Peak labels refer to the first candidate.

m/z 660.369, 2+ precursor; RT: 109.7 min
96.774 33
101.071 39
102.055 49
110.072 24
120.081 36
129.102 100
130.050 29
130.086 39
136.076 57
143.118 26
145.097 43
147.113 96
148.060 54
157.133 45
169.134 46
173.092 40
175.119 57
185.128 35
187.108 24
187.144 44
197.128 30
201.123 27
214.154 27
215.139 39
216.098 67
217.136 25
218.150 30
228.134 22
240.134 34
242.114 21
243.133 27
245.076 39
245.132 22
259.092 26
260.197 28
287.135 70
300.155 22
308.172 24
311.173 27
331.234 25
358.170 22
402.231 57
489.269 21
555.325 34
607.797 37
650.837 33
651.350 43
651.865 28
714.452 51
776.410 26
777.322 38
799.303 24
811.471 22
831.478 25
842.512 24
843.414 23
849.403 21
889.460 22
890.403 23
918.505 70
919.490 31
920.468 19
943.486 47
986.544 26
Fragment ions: y1-H2O+ 129.10, y1-NH3+ 130.09, Y immonium 136.08, y1+ 147.11, y2-NH3+ 201.12, y2+ 218.15, y5++ 245.13, y4+ 402.23, y5+ 489.27, b4+ 555.33, p-NH3++ 651.87, b6+ 831.48, b7+ 918.51
Candidate: (+57.02)-RIIDIYSPSAK
ID confidence: 0.50
Could also be: RIID(+57.02)IYSPSAK (0.10); something unlisted (0.40)
Neutral mass: 1318.723 Da

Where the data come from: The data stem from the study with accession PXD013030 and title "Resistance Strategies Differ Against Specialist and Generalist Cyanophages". Experimental condition: organism: Synechococcus; treatment: cyanophage infection. Digestion protease: trypsin. The measurements used Q Exactive as the mass spectrometer and HCD for fragmentation.